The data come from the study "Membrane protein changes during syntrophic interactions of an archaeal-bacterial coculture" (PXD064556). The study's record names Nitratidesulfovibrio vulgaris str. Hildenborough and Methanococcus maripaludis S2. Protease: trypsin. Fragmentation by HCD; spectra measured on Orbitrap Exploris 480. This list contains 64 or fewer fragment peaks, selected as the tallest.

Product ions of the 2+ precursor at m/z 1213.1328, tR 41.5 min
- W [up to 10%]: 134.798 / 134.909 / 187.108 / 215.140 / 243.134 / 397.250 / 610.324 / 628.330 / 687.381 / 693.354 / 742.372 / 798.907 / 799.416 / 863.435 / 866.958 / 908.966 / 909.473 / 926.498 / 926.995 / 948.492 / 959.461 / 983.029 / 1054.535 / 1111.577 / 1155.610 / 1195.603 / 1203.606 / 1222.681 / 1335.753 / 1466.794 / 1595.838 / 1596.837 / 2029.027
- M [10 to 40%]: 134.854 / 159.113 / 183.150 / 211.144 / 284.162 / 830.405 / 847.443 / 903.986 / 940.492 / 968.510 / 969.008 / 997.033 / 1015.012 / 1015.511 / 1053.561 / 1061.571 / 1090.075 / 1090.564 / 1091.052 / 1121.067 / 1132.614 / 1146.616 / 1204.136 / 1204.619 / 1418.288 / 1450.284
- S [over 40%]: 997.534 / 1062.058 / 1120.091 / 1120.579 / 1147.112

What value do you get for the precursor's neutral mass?
2424.251 Da, obtained as 2 × (m/z − 1.00728).

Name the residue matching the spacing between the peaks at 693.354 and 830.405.
A residue mass of 137.059, that of histidine (H), matches the observed gap of 137.051.

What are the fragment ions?
y6 693.354, y7 +H 830.405, y8 +E 959.461, y15 2+ 908.966, y17 +PD 2029.027, y17 2+ 1015.012, y19 2+ +PI 1120.091, b2 +SV 187.108, b3 +P 284.162, b4 +I 397.250, b11 1222.681, b12 +L 1335.753, b13 +M 1466.794, b14 +E 1595.838, b15 2+ +H 866.958, b16 2+ +F 940.492, b17 2+ +I 997.033, b18 2+ +E 1061.571, b19 2+ +G 1090.075, b20 2+ +I 1146.616, y19-NH3 2+ 1111.577, a2 159.113, precursor-H2O 2+ 1204.136, precursor-NH3 2+ 1204.619, y15 2+ M+1 909.473, b17 2+ M+1 997.534, y17 2+ M+1 1015.511, b20 2+ M+1 1147.112, b14 M+1 1596.837

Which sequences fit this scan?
{"SVPIPDSIREKLMEHFIEGID": 0.99}

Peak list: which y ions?
y6, y7, y8, y15, y17 and y19.